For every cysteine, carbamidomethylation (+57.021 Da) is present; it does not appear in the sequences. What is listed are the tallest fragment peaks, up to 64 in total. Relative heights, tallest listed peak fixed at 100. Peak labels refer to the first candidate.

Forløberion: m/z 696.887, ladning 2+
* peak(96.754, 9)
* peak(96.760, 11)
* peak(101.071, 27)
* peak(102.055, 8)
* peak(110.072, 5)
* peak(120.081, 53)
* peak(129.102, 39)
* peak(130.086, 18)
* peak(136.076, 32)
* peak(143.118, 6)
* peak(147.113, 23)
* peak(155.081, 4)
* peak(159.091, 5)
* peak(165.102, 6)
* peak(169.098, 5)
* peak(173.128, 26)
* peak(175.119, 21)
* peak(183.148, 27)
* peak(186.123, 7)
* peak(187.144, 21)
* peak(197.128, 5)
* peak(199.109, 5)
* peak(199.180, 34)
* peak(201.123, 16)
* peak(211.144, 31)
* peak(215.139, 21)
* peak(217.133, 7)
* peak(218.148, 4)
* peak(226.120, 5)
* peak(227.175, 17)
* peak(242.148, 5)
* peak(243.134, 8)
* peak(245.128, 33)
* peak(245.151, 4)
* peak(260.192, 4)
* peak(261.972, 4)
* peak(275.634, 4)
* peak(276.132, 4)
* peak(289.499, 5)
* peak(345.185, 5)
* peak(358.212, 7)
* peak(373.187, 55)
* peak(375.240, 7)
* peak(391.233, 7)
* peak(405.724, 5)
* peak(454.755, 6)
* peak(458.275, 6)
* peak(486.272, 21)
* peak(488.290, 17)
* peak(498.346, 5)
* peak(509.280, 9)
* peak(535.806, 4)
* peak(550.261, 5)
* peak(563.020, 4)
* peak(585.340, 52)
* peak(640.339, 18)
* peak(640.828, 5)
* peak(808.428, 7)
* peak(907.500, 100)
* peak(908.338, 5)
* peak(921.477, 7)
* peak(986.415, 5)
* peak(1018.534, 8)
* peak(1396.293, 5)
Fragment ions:
101.071,imm(Q)
120.081,imm(F)
129.102,y1-H2O
130.086,y1-NH3
147.113,y1
155.081,internal PG
169.098,internal PA
183.148,a2
211.144,b2
217.133,internal PF-CO
226.120,internal QP
245.128,internal PF
276.132,internal FQ
358.212,b3
373.187,internal PFQ
391.233,y3
405.724,y8²⁺
458.275,a4
486.272,b4
488.290,y4
585.340,y5
640.339,b6
808.428,b8
907.500,y9
1018.534,y10-NH3
Shortlist:
1. IPFQPGPAPPPFK (0.99)
Mods: none
Elemental formula: C70H101N15O15
Matched intensity: 61%
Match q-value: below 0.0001
Order not fixed by the main ion series: I1-P2, P7-A8, P11-F12

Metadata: Organism: Trichoplax sp. H2. The sample: material: whole animals. Enzyme used for proteolysis: trypsin. Precursors were fragmented using HCD; instrument: Q Exactive.